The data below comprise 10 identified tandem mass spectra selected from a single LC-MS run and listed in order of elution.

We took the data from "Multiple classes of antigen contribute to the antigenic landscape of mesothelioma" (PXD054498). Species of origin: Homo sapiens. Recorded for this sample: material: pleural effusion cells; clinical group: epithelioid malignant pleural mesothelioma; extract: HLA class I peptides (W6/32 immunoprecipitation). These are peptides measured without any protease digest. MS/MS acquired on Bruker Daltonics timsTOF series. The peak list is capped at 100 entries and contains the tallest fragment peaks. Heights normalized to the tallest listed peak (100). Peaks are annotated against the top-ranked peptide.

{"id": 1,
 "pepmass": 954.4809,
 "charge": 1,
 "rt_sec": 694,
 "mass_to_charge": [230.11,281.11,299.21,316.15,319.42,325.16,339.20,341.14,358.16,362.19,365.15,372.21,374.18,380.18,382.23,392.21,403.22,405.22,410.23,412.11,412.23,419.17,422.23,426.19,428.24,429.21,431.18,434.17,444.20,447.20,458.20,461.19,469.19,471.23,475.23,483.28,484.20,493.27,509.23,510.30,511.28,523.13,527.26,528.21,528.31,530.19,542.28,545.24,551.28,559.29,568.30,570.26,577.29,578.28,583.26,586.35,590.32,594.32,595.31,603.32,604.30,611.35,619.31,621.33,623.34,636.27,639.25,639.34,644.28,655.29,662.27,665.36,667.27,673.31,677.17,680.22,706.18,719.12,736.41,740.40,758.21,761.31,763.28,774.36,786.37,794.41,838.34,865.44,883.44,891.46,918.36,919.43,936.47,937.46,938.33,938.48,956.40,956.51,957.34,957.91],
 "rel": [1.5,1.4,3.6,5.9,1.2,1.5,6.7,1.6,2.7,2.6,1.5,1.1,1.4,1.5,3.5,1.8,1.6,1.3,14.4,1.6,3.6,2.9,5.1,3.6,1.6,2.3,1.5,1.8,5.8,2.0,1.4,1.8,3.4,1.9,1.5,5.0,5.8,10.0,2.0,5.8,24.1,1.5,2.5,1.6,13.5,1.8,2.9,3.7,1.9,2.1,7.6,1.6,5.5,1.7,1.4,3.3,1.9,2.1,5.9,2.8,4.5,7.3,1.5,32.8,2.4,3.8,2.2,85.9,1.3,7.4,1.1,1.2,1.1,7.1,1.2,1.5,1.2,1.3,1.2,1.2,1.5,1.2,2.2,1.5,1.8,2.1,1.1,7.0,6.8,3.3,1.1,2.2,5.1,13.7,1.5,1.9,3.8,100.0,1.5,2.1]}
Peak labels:
  316.15 y3 +PEA
  444.20 y4 +Q
  545.24 y5 +T
  673.31 y6 +Q
  786.37 y7 +I
  883.44 y8 +P
  410.23 b4
  511.28 b5 +T
  639.34 b6 +Q
  736.41 b7 +P
  865.44 b8 +E
  426.19 y4-H2O
  527.26 y5-H2O
  528.21 y5-NH3
  655.29 y6-H2O
  493.27 b5-H2O
  621.33 b6-H2O
  483.28 a5
  611.35 a6
  936.47 precursor-H2O
  937.46 precursor-NH3
  230.11 internal-QT
  339.20 internal-PIQ
  568.30 internal-PIQTQ
Call: APIQTQPEA - very high

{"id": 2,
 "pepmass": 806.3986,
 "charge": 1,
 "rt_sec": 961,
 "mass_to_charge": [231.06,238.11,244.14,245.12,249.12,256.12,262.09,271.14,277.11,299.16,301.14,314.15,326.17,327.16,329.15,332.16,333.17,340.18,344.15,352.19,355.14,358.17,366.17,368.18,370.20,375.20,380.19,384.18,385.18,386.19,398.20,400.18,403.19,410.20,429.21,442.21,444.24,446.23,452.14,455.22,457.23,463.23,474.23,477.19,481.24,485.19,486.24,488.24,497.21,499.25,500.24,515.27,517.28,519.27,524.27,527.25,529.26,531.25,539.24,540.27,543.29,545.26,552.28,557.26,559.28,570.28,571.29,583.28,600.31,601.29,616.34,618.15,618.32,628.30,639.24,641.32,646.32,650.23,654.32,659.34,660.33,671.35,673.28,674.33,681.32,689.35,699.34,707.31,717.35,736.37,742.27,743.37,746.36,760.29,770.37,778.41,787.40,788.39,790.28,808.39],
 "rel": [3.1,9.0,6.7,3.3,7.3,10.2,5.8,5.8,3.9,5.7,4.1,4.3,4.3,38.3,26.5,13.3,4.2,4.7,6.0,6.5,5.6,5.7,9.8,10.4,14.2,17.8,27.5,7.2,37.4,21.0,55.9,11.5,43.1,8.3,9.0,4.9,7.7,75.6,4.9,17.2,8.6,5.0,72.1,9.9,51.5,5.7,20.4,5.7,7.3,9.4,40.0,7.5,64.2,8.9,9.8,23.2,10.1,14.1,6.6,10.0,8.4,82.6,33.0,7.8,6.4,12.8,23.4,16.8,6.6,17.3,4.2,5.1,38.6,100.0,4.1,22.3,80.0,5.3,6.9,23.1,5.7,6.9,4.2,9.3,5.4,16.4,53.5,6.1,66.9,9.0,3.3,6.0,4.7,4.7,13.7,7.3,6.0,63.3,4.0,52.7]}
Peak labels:
  333.17 y4
  659.34 y8
  245.12 b2 +FP
  332.16 b3 +S
  403.19 b4 +A
  474.23 b5 +A
  545.26 b6 +A
  646.32 b7 +T
  717.35 b8 +A
  386.19 y5-H2O
  457.23 y6-H2O
  641.32 y8-H2O
  385.18 b4-H2O
  527.25 b6-H2O
  628.30 b7-H2O
  699.34 b8-H2O
  375.20 a4
  446.23 a5
  517.28 a6
  618.32 a7
  689.35 a8
  788.39 precursor-H2O
  238.11 internal-PSA-H2O
  256.12 internal-PSA
  301.14 internal-SAAA
  327.16 internal-PSAA
  398.20 internal-PSAAA
  499.25 internal-PSAAAT
  660.33 y8 isotope
Call: FPSAAATAA - very high

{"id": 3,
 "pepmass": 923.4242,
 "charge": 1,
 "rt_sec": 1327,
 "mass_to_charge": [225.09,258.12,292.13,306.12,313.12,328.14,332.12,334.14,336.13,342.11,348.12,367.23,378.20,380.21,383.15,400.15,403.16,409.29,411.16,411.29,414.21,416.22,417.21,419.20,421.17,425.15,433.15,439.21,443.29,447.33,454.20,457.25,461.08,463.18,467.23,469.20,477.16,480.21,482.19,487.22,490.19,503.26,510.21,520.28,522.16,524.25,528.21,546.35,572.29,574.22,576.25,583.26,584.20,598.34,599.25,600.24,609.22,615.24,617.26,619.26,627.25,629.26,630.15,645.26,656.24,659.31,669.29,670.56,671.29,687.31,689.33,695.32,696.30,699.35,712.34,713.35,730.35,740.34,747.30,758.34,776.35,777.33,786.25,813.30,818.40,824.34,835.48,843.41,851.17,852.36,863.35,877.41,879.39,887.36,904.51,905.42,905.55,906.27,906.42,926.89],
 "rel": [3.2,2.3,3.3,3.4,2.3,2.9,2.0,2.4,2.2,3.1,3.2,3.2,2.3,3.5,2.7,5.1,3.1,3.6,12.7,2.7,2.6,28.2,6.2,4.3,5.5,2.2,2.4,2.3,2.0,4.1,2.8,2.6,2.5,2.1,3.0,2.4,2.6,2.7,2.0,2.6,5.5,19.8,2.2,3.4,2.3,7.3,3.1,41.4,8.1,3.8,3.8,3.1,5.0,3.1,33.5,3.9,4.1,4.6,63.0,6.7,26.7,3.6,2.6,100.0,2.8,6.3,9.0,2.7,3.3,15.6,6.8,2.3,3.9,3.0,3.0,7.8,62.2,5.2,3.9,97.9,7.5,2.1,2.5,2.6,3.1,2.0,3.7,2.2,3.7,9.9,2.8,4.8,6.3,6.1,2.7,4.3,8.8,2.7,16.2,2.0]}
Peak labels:
  416.22 y3 +HLF
  503.26 y4 +S
  689.33 y6 +GE
  292.13 b3 +AYG
  421.17 b4 +E
  645.26 b6 +SH
  758.34 b7 +L
  403.16 b4-H2O
  490.19 b5-H2O
  627.25 b6-H2O
  740.34 b7-H2O
  617.26 a6
  730.35 a7
  905.42 precursor-H2O
  411.16 internal-GESH
Call: AYGESHLF - very high

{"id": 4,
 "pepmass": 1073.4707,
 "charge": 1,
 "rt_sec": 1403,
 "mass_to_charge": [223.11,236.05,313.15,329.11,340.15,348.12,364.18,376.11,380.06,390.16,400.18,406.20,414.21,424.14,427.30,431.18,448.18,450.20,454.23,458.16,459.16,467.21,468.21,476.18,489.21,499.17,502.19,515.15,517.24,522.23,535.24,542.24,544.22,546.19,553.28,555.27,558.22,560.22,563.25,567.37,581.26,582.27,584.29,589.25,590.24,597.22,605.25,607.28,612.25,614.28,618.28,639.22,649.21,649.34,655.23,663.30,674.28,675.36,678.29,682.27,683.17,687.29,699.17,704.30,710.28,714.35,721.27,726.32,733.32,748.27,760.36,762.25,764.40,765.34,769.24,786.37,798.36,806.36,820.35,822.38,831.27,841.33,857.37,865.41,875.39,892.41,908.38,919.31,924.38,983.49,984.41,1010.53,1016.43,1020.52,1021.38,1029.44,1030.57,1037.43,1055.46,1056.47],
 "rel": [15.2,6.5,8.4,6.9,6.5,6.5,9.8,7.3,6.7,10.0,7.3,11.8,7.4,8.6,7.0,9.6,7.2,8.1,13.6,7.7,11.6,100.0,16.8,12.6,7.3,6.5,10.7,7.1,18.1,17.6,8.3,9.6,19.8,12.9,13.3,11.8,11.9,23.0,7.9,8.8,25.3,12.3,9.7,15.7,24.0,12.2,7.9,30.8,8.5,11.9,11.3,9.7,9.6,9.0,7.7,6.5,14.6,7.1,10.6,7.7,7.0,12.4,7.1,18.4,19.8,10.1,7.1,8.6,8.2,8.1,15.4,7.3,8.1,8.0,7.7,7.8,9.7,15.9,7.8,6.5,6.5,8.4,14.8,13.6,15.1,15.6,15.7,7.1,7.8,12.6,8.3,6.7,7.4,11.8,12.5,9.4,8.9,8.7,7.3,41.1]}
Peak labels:
  467.21 y4
  581.26 y5 +N
  710.28 y6 +E
  364.18 b3 +SYL
  607.28 b5 +EN
  704.30 b6 +P
  892.41 b8 +TS
  563.25 y5-H2O
  806.36 y7-NH3
  589.25 b5-H2O
  590.24 b5-NH3
  687.29 b6-NH3
  875.39 b8-NH3
  223.11 a2
  1055.46 precursor-H2O
  1056.47 precursor-NH3
  313.15 internal-NPT
  400.18 internal-NPTS
  454.23 internal-LENP
  468.21 y4 isotope
  582.27 y5 isotope
Call: SYLENPTSY - very high

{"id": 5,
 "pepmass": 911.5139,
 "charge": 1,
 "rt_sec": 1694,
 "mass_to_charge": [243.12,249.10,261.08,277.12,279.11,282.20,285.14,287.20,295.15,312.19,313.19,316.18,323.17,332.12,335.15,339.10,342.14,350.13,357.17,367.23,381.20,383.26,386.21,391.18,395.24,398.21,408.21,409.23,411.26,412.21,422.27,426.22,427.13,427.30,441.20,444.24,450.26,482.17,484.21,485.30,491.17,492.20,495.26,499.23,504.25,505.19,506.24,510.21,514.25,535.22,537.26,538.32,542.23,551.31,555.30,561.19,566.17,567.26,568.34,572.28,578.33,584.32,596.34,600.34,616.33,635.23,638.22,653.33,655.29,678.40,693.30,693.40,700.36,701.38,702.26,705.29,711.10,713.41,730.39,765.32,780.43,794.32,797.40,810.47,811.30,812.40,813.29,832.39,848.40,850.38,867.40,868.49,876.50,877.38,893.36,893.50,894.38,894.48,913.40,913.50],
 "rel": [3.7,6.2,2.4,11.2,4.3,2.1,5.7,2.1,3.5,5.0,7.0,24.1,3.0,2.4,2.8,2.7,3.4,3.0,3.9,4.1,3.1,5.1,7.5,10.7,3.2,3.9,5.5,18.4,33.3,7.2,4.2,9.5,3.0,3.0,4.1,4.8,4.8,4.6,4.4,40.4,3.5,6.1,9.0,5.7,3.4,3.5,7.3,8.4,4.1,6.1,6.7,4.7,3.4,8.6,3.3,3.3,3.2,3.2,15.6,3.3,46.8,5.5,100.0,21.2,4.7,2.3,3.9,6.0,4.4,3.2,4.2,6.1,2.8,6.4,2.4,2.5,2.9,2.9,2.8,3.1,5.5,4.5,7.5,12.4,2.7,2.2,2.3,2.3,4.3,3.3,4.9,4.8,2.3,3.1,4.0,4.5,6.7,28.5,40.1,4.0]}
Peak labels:
  316.18 y3 +PSI
  444.24 y4 +Q
  600.34 y6 +VG
  713.41 y7 +I
  810.47 y8 +P
  312.19 b3 +TPI
  411.26 b4 +V
  596.34 b6 +GQ
  693.40 b7 +P
  780.43 b8 +S
  426.22 y4-H2O
  450.26 b5-H2O
  578.33 b6-H2O
  383.26 a4
  568.34 a6
  893.50 precursor-H2O
  894.48 precursor-NH3
  367.23 internal-PIVG
Call: TPIVGQPSI - very high

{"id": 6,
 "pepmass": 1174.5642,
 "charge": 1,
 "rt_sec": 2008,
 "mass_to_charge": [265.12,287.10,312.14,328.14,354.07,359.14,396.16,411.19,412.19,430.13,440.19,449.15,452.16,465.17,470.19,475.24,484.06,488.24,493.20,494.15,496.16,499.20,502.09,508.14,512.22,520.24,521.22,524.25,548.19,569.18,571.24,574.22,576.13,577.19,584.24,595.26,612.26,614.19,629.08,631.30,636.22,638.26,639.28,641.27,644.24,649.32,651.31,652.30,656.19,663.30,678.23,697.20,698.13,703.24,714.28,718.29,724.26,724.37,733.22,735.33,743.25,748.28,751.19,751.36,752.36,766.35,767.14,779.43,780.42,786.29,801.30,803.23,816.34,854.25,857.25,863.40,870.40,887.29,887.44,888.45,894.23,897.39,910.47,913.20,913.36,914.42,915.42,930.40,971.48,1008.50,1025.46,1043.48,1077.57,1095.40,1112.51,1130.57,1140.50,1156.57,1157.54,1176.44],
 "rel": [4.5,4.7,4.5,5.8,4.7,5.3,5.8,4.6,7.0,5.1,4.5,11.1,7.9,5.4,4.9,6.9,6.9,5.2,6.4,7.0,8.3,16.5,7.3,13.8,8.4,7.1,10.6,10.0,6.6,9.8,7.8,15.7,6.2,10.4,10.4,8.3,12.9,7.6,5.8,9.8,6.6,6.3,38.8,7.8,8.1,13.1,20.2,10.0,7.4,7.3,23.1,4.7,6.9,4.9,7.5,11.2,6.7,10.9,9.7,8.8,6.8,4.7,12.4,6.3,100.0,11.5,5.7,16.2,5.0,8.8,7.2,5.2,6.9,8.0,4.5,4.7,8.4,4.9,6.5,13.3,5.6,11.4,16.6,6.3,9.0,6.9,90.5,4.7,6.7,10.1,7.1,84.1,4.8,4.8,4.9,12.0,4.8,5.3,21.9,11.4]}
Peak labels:
  779.43 y6
  910.47 y7 +M
  265.12 b2 +TY
  396.16 b3 +M
  524.25 b4 +K
  639.28 b5 +D
  752.36 b6 +L
  915.42 b7 +Y
  1043.48 b8 +Q
  735.33 b6-NH3
  897.39 b7-H2O
  1025.46 b8-H2O
  724.37 a6
  887.44 a7
  1156.57 precursor-H2O
  1157.54 precursor-NH3
  520.24 internal-DLYQ
  780.42 y6 isotope
Call: TYMKDLYQL - very high

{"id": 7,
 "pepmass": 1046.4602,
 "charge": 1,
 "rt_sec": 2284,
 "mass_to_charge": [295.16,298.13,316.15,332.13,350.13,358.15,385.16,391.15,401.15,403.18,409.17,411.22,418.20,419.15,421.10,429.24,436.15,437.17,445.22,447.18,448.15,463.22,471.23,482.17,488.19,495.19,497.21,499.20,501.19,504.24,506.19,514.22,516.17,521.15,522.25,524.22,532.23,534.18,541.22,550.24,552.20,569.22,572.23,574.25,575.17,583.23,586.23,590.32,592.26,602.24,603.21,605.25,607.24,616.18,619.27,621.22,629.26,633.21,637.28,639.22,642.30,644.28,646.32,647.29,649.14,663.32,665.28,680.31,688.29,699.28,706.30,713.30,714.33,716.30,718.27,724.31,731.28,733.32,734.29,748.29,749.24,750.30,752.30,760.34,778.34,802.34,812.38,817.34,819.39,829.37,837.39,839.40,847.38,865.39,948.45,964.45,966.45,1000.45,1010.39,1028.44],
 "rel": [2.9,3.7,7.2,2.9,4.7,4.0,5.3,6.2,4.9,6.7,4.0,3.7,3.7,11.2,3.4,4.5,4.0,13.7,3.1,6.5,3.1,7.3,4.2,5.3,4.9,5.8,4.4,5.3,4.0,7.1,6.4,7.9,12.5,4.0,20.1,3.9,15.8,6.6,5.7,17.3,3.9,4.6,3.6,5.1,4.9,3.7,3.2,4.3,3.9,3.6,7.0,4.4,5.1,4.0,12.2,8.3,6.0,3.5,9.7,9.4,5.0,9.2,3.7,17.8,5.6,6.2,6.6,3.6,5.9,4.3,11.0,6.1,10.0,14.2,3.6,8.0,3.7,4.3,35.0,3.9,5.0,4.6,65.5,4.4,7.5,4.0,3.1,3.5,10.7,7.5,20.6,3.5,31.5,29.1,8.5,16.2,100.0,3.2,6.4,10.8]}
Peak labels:
  295.16 y2 +LY
  497.21 y4 +SD
  644.28 y5 +F
  316.15 b3 +LSD
  403.18 b4 +S
  550.24 b5 +F
  637.28 b6 +S
  752.30 b7 +D
  865.39 b8 +L
  713.30 y6-H2O
  385.16 b4-H2O
  532.23 b5-H2O
  619.27 b6-H2O
  734.29 b7-H2O
  847.38 b8-H2O
  522.25 a5
  724.31 a7
  837.39 a8
  1028.44 precursor-H2O
  332.13 internal-DSF-H2O
  350.13 internal-DSF
  463.22 internal-FSDL
Call: LSDSFSDLY - very high

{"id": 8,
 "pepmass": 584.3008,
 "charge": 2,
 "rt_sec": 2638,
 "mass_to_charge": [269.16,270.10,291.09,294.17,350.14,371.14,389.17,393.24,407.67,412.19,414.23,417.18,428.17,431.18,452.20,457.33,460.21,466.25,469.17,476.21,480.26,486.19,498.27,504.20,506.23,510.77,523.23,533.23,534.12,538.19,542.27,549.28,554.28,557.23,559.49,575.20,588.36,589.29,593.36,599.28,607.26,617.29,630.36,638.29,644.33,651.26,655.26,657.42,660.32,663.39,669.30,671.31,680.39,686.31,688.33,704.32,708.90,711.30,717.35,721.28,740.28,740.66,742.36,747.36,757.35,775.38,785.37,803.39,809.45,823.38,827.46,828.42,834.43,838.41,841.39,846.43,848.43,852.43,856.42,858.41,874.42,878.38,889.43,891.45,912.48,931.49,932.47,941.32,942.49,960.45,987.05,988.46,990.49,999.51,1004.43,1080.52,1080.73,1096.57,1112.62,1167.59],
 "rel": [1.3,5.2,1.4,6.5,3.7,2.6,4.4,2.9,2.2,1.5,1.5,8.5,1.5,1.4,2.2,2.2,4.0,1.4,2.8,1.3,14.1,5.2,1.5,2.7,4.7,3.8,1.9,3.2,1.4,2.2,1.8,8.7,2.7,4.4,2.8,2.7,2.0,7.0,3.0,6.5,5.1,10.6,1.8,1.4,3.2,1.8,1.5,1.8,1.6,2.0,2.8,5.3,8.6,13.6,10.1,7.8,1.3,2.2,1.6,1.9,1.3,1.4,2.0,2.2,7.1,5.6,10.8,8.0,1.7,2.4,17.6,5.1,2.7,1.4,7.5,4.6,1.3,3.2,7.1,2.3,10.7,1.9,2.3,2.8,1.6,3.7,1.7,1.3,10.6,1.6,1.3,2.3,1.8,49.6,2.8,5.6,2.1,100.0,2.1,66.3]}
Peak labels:
  294.17 y2 +KF
  393.24 y3 +V
  480.26 y4 +S
  593.36 y5 +L
  680.39 y6 +S
  827.46 y7 +F
  414.23 y7++
  942.49 y8 +D
  999.51 y9 +G
  1096.57 y10 +P
  688.33 b7
  775.38 b8 +S
  874.42 b9 +V
  663.39 y6-NH3
  809.45 y7-H2O
  557.23 b6-H2O
  757.35 b8-H2O
  856.42 b9-H2O
  660.32 a7
  747.36 a8
  846.43 a9
  1167.59 precursor
  270.10 internal-PGD
  350.14 internal-DFS
  504.20 internal-PGDFS
  617.29 internal-PGDFSL
Call: APGDFSLSVKF - very high

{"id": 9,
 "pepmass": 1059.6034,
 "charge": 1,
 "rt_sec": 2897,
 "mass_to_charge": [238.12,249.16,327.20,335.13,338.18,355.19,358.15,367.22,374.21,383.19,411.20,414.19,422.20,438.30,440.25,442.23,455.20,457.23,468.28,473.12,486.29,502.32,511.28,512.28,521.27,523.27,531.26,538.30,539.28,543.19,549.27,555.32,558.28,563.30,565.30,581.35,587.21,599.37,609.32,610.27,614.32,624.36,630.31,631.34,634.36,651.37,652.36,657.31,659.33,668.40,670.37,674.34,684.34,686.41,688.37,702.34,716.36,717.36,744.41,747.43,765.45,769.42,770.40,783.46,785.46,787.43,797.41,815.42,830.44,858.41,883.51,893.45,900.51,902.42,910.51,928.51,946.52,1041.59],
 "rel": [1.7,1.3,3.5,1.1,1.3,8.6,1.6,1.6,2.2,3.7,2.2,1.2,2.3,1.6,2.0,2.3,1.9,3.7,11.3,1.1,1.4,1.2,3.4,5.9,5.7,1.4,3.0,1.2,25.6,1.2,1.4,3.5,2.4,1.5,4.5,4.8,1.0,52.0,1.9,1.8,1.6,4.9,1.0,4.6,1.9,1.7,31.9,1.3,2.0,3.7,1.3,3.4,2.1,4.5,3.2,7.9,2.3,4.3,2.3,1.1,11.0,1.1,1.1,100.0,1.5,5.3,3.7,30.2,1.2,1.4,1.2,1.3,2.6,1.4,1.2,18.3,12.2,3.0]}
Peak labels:
  502.32 y5
  599.37 y6 +P
  686.41 y7 +S
  783.46 y8 +P
  946.52 y9 +Y
  558.28 b5
  659.33 b6 +T
  716.36 b7 +G
  815.42 b8 +V
  928.51 b9 +L
  581.35 y6-H2O
  668.40 y7-H2O
  765.45 y8-H2O
  797.41 b8-H2O
  910.51 b9-H2O
  249.16 a2
  631.34 a6
  688.37 a7
  787.43 a8
  900.51 a9
  1041.59 precursor-H2O
  355.19 internal-PTGV
  383.19 internal-PSPT
  468.28 internal-PTGVL
  539.28 internal-PSPTGV
Call: IYPSPTGVLI - very high

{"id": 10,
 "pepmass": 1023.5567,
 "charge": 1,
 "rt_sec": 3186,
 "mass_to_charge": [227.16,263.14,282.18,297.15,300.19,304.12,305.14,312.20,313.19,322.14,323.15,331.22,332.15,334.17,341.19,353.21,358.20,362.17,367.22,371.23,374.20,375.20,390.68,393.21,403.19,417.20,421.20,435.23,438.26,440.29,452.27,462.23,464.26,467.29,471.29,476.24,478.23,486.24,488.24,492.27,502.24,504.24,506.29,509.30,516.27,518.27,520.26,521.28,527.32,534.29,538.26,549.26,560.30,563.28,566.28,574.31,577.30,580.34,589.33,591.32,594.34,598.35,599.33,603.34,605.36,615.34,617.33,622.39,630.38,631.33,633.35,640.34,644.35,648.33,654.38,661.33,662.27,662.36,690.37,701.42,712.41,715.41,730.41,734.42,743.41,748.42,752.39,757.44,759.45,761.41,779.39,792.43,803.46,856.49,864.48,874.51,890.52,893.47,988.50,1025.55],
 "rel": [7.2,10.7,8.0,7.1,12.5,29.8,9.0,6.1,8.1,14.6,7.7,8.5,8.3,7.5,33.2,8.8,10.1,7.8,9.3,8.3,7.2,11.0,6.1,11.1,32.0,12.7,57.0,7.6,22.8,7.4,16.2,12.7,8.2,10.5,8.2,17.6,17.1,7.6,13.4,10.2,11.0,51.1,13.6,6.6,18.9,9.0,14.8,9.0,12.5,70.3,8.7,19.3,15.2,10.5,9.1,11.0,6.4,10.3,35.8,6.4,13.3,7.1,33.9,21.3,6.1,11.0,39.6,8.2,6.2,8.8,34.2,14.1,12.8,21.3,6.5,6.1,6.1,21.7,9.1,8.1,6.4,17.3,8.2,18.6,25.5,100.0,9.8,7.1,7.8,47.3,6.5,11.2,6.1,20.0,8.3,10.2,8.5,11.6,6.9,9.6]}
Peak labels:
  435.23 y4
  534.29 y5 +V
  263.14 b2 +VY
  334.17 b3 +A
  589.33 b5 +RV
  690.37 b6 +T
  761.41 b7 +A
  874.51 b8 +L
  417.20 y4-H2O
  516.27 y5-H2O
  743.41 b7-H2O
  856.49 b8-H2O
Call: VYARVTALM - high
Another precursor seems to contribute: AYSVIVGALM, 1+, precursor 1023.55. Ions: b3 322.14, b4 421.20, y6 603.34, b6 633.35